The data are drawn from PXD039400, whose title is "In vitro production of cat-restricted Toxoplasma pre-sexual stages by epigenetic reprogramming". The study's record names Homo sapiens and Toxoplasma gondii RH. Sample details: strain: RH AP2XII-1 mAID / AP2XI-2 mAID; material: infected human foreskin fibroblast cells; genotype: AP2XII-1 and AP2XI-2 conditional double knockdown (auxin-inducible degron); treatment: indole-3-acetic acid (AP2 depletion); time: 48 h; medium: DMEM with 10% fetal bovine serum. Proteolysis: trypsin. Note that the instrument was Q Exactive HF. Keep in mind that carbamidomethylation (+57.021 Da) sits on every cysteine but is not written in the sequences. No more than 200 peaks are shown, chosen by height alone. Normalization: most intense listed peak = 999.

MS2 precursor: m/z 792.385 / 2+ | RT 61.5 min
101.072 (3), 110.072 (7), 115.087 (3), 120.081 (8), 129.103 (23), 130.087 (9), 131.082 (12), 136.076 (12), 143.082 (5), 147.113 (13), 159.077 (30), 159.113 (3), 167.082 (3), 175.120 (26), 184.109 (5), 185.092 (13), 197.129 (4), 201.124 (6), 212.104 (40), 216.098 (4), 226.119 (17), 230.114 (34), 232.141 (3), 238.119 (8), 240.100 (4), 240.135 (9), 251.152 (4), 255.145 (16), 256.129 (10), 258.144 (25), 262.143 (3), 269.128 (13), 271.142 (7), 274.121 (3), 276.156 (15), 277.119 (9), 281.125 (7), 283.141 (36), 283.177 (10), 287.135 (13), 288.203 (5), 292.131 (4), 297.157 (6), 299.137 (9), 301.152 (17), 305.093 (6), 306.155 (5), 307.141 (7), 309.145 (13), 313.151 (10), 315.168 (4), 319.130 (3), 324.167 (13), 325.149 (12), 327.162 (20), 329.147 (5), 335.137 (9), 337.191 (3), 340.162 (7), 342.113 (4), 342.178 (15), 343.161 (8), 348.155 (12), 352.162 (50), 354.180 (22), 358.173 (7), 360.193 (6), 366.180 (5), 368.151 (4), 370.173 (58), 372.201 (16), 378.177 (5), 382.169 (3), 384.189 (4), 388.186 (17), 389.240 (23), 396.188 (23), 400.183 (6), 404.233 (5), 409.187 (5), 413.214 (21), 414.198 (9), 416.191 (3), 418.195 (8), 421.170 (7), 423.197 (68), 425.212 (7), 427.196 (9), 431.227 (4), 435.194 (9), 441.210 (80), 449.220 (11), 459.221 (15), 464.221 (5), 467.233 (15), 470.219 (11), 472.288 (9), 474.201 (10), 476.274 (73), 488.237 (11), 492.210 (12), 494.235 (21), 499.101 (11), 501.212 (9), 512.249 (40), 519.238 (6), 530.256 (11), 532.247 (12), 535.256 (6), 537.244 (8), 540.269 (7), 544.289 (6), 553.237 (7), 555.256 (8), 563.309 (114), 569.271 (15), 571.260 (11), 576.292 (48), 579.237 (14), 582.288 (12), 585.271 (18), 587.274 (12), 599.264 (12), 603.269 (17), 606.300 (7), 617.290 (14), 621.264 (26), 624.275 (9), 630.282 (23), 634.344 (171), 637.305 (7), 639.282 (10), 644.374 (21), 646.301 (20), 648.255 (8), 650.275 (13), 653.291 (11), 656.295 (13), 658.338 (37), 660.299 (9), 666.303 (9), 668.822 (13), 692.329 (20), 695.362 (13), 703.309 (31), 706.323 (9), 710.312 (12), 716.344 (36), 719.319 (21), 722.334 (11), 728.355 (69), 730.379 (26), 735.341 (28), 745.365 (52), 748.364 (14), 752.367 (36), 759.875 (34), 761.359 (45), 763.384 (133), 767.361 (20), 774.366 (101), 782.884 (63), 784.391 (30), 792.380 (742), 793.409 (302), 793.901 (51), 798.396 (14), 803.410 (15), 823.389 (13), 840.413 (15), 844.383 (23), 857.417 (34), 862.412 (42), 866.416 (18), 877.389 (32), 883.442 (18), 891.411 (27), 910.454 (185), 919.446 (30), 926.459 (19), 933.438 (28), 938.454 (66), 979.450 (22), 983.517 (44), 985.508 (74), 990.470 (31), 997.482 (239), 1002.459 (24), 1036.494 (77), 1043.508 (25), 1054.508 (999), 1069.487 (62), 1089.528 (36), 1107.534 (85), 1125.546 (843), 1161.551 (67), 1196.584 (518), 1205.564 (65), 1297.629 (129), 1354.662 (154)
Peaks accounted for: y1 = 147.113 | y2 = 276.156 | y3 = 389.240 | y4 = 476.274 | y5 = 563.309 | y6 = 634.344 | y7 = 763.384 | y8 = 910.454 | y9 = 997.482 | y10 = 1054.508 | y11 = 1125.546 | y12 = 1196.584 | y13 = 1297.629 | y14 = 1354.662 | b2 = 159.077 | b3 = 230.114 | b4 = 287.135 | b5 = 388.186 | b6 = 459.221 | b7 = 530.256 | b8 = 587.274 | y1-H2O = 129.103 | y1-NH3 = 130.087 | y2-H2O = 258.144 | y10-H2O = 1036.494 | y11-H2O = 1107.534 | y14-H2O(2+) = 668.822 | b3-H2O = 212.104 | b4-H2O = 269.128 | b5-H2O = 370.173 | b6-H2O = 441.210 | b7-H2O = 512.249 | b8-H2O = 569.271 | b9-H2O = 656.295 | a2 = 131.082 | a6 = 431.227 | precursor(2+) = 792.380 | AA-CO internal = 115.087 | AA internal = 143.082 | SL internal = 201.124 | AGS internal = 216.098 | GSF-H2O internal = 274.121 | FE internal = 277.119 | GSF internal = 292.131 | AAGT internal = 301.152 | FEA internal = 348.155 | GSFE internal = 421.170 | F immonium = 120.081
Possible sequences:
- SAAGTAAGSFEASSLEK [almost certain]
Molecular formula: C66H106N18O27 | Theoretical neutral mass: 1582.7475 Da | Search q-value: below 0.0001 | From protein: PCI domain-containing protein (BN1205_040520, B6KP08) | Residues: 383-399 | Species: Toxoplasma gondii | Precursor neutral mass: 1582.755 Da